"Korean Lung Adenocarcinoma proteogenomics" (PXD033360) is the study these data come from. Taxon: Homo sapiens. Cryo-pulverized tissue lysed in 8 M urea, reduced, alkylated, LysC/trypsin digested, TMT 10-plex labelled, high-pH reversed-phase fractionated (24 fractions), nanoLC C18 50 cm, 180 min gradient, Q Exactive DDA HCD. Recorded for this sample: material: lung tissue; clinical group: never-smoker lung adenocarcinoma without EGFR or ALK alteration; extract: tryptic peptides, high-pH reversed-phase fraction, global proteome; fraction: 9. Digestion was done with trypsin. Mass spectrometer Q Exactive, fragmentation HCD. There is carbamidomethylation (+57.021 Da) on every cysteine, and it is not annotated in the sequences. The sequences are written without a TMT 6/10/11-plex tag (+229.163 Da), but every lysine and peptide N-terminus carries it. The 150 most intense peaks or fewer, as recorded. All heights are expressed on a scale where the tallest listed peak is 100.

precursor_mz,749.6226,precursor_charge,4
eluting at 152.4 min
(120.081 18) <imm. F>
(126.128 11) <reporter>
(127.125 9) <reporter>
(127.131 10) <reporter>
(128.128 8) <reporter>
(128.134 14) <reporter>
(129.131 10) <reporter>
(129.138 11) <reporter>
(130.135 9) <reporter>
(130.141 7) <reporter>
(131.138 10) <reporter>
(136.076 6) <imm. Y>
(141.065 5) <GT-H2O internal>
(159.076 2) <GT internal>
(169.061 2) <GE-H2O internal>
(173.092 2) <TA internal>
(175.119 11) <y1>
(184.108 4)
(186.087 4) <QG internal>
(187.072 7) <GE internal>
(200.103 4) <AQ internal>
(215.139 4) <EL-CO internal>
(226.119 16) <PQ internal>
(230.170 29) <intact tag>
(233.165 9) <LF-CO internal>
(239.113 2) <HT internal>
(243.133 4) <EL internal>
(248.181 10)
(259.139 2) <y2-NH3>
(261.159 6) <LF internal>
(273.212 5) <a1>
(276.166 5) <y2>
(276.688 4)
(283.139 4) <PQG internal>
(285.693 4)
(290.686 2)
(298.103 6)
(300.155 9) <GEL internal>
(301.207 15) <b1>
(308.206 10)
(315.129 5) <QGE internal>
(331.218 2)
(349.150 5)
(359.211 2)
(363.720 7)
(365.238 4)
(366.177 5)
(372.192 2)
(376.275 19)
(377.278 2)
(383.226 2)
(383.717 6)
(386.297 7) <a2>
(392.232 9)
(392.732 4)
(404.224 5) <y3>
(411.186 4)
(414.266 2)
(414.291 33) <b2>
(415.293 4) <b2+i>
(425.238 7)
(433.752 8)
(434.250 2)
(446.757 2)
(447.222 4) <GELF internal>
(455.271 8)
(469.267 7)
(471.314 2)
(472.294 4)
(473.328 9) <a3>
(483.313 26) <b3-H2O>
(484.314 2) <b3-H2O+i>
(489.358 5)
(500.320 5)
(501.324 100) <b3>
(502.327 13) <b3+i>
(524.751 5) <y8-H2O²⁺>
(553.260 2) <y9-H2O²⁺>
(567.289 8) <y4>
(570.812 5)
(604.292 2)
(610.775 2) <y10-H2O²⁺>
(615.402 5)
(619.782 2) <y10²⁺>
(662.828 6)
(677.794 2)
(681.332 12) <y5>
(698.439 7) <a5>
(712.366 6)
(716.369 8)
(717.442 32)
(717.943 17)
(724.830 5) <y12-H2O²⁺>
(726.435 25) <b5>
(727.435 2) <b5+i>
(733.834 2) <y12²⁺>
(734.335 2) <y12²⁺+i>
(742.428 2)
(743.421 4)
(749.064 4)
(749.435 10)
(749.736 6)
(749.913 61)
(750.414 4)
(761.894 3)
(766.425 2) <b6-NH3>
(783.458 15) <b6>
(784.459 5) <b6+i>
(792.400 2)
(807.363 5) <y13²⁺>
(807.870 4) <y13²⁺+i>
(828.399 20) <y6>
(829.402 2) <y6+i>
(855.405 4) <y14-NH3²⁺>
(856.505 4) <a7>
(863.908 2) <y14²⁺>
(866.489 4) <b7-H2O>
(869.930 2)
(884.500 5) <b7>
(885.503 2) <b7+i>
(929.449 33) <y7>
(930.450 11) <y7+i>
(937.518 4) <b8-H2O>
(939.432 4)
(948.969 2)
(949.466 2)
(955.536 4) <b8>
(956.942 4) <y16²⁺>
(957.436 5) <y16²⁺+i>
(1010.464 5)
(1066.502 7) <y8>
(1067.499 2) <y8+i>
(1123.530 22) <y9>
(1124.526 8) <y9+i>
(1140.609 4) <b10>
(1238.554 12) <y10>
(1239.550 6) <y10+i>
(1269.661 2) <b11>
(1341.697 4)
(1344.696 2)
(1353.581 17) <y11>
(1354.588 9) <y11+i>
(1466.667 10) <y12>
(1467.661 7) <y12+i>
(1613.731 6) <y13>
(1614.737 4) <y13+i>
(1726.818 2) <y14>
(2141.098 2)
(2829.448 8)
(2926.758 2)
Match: ALSPQGTAQGELFLDDGHTFNYQTR - confident, 99%
Elemental formula: C129[13C]4H200N35[15N]O43
Precursor error: -2.1 ppm
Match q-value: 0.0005
Neutral mass: 2994.461 Da